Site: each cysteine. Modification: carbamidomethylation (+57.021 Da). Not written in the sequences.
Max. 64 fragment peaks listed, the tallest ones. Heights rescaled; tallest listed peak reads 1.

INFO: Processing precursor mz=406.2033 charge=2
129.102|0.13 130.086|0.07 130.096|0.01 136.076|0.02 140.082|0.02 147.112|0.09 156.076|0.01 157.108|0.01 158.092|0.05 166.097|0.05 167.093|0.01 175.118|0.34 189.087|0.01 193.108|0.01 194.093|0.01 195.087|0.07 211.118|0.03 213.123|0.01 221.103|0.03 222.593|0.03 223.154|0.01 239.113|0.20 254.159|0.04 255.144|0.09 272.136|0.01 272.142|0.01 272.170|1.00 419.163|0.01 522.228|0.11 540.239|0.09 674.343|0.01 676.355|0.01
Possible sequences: {"HTSVDPR": "95%"}
Organism: Mus musculus; Order not fixed by the main ion series: S3-D5
Annotation: 175.118 is y1, 272.170 is y2, 674.343 is y6, 239.113 is b2, 540.239 is b5, 157.108 is y1-H2O, 158.092 is y1-NH3, 254.159 is y2-H2O, 255.144 is y2-NH3, 221.103 is b2-H2O, 522.228 is b5-H2O, 211.118 is a2, 189.087 is int TS

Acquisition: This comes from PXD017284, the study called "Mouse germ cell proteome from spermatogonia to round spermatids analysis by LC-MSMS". The sample was obtained from Mus musculus. Experimental condition: material: male germ cells; fraction: fraction 1. Enzyme: trypsin. The spectra come from Q Exactive HF, and fragmentation was by HCD.